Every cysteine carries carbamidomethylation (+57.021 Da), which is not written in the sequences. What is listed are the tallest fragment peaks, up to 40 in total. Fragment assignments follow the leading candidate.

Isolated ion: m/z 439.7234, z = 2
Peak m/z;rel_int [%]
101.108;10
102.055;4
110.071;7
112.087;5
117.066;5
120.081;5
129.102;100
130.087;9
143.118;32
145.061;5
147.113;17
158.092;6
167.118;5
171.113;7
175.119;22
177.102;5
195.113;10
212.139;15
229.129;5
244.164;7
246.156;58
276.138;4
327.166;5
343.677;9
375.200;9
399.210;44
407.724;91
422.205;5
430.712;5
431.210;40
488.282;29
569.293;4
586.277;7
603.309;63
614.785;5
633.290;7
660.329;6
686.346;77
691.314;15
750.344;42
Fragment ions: y1 +R = 175.119, y2 +A = 246.156, y3 +E = 375.200, y4 +L = 488.282, y5 +D = 603.309, y6 +M(ox) = 750.344, b2 +KM(ox) = 276.138, b5 +DLE = 633.290, y1-NH3 = 158.092, y2-NH3 = 229.129, y5-NH3 = 586.277, y6-CH4SO = 686.346, b2-CH4SO = 212.139, b3-CH4SO = 327.166, b5-CH4SO = 569.293, a1 = 101.108, precursor-CH4SO(2+) = 407.724, precursor-NH3(2+) = 431.210, imm E = 102.055, imm R-NH3 = 112.087
Candidate: KM(ox)DLEAR
Match probability: 0.99
Modified residues: oxidation on M2 | Molecular formula: C35H63N11O13S | Explained intensity: 62% | Measured neutral mass: 877.432 Da

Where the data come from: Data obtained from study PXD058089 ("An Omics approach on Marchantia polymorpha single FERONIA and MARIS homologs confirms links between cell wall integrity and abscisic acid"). The sample under study is from Marchantia polymorpha. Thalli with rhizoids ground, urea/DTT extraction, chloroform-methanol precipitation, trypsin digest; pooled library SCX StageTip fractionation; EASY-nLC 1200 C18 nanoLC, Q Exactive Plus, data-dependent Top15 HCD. Recorded for this sample: run type: fraction series; material: thallus with rhizoids; pooled conditions: Tak-1, Tak-2, Mpfer-1, Mpmri-1; extract: strong cation exchange fractionation; fraction: SCX fraction 7. The enzyme used for digestion was trypsin. Instrument: Q Exactive Plus, HCD.